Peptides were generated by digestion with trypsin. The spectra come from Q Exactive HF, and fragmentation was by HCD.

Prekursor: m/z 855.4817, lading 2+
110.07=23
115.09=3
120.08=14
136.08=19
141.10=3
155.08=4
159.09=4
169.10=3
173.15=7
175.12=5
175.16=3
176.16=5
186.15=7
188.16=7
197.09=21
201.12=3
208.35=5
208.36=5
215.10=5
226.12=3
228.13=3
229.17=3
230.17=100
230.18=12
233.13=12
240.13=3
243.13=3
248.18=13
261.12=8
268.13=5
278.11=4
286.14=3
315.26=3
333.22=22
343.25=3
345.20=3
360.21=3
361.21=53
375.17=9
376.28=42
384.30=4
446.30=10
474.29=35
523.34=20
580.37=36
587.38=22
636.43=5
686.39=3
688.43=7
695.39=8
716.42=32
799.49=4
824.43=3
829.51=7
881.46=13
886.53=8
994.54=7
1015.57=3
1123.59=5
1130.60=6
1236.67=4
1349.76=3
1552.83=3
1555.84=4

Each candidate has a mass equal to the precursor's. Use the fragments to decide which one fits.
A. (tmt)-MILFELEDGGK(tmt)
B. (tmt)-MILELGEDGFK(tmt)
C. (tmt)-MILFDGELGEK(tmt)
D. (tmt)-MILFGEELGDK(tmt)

Choice B ((tmt)-MILELGEDGFK(tmt)). Looking at matched b and y ions, we get 7 for A, 18 for B, 7 for C and 7 for D.

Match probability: 0.99
Peak annotations: 376.28 -> y1, 523.34 -> y2, 580.37 -> y3, 695.39 -> y4, 824.43 -> y5, 881.46 -> y6, 994.54 -> y7, 1123.59 -> y8, 1236.67 -> y9, 1349.76 -> y10, 361.21 -> b1, 474.29 -> b2, 587.38 -> b3, 716.42 -> b4, 829.51 -> b5, 886.53 -> b6, 1015.57 -> b7, 1130.60 -> b8, 333.22 -> a1, 446.30 -> a2, 688.43 -> a4, 243.13 -> internal LE, 120.08 -> immonium F, 230.17 -> cleaved tag